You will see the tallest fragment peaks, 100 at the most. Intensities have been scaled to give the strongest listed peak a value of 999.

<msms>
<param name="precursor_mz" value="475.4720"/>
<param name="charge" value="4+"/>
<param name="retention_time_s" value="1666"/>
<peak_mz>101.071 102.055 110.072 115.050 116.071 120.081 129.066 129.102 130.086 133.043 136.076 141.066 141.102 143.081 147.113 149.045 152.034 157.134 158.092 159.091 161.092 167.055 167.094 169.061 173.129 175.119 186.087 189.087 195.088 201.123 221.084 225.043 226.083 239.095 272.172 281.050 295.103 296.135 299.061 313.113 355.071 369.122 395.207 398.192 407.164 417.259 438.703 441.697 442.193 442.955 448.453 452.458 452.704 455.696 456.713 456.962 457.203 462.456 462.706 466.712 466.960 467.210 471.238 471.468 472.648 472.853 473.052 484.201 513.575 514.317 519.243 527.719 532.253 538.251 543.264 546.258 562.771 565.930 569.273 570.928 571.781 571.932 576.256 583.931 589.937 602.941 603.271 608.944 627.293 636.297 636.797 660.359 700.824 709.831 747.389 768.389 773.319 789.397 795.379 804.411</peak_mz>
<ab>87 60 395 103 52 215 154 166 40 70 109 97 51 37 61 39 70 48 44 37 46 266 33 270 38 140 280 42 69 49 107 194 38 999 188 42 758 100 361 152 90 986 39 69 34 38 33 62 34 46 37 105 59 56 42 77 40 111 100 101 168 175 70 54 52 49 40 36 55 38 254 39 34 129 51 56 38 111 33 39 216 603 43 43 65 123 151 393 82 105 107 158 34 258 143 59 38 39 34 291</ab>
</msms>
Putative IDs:
1) GQTGHFEGSGHGSWGKRN (0.99)
Explained intensity: 33%; Backbone bonds with an ion: 12 of 17; Neutral mass: 1897.859 Da; Order not fixed by the main ion series: G1-Q2, S9-G10, W14-G15, K16-N18
Annotation: y3 +KRN (417.26) | y5 +WG (660.36) | y6 +S (747.39) | y7 +G (804.41) | y8++ +H (471.24) | y10++ +SG (543.26) | y11++ +G (571.78) | y12++ +E (636.30) | y13++ +F (709.83) | y14+++ +H (519.24) | y15+++ +G (538.25) | y16+++ +T (571.93) | b2 +GQ (186.09) | y1-H2O (115.05) | y11-H2O++ (562.77) | y12-H2O++ (627.29) | y13-H2O++ (700.82) | b2-NH3 (169.06) | a2 (158.09) | internal-TGH (296.14) | imm(Q) (101.07) | imm(E) (102.06) | imm(H) (110.07) | imm(F) (120.08) | imm(W) (159.09) | y12++ isotope (636.80)

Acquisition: In terms of species, the sample is from Homo sapiens. The technique used to fragment the peptides was HCD.